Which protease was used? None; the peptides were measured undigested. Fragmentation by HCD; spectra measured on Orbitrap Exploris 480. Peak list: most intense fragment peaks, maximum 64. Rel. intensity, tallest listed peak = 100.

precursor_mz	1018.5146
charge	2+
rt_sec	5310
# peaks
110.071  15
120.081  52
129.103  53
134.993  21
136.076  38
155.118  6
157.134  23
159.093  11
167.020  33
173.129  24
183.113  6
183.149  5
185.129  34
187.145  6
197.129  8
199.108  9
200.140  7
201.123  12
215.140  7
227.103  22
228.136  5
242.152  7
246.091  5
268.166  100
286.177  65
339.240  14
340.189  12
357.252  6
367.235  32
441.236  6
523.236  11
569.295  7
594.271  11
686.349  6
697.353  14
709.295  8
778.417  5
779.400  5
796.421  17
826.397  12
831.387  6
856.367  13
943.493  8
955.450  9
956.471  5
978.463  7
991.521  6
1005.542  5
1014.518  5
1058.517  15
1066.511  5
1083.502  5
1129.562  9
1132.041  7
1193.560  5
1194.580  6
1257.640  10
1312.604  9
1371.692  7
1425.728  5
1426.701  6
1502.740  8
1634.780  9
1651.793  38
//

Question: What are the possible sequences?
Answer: ALTVPELTQQVFDAKNMM
Probability: 99%

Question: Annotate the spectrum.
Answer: 268.166 b(3)-H2O, 286.177 b(3), 120.081 imm F, 1651.793 y(14), 185.129 b(2), 367.235 b(4)-H2O, 173.129 int(TV-CO), 157.134 a(2), 227.103 int(PE), 697.353 int(PELTQQ), 856.367 y(7), 340.189 int(PEL), 826.397 y(14)++, 201.123 int(TV), 594.271 y(5), 523.236 y(4), 1634.780 y(14)-NH3, 1312.604 y(11), 199.108 int(PE-CO), 955.450 y(8), 709.295 y(6), 197.129 int(VP), 200.140 int(AK), 215.140 int(LT), 569.295 int(PELTQ), 187.145 int(LT-CO), 441.236 int(PELT), 183.113 int(TV-H2O), 1083.502 y(9), 1425.728 b(13)-NH3, 228.136 int(QV), 246.091 int(NM), 1193.560 y(10)-H2O

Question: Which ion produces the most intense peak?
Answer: The peak at m/z 268.166 is assigned to b(3)-H2O, which represents the first 3 residues (ALT), charge 1+ after loss of water.

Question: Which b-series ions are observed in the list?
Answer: b2 and b3.